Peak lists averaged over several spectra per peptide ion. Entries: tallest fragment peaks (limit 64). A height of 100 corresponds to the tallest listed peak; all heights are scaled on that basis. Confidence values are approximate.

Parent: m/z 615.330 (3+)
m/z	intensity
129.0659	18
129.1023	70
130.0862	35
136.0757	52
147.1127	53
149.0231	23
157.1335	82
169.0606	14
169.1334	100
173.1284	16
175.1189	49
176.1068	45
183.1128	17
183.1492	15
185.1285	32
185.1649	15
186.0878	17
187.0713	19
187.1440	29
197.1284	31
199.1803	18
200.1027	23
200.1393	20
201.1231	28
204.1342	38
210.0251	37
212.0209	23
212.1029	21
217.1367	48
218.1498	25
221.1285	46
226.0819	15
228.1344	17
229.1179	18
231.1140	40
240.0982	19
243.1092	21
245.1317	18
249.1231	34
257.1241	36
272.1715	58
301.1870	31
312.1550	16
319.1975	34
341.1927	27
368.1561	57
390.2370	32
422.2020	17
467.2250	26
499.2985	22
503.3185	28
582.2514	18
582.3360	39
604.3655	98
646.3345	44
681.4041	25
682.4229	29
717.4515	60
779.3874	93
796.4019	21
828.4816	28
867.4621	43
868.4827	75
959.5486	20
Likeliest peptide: EGAQVDLTANQLTLATAK
Confidence: confident
Other candidates: none close
Molecular formula: C78H134N22O29 | Calculated monoisotopic mass: 1842.9687 Da | Matched intensity: 34% | Bond coverage: 9 of 17 | Protein's organism: Escherichia coli
Interpreted peaks:
ion	m/z
y1-18	129.1023
y1-17	130.0862
y1	147.1127
b2-18	169.0606
b2	187.0713
y2-18	200.1393
y2-17	201.1231
y2	218.1498
b3-18	240.0982
internal GAQ	257.1241
y3-18	301.1870
y3	319.1975
b4-18	368.1561
y4	390.2370
b5-18	467.2250
y5	503.3185
b6-18	582.2514
y6	604.3655
y7	717.4515
y8-17	828.4816
y9	959.5486

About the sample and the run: The sample is from Escherichia coli. The experiment used HCD for fragmentation.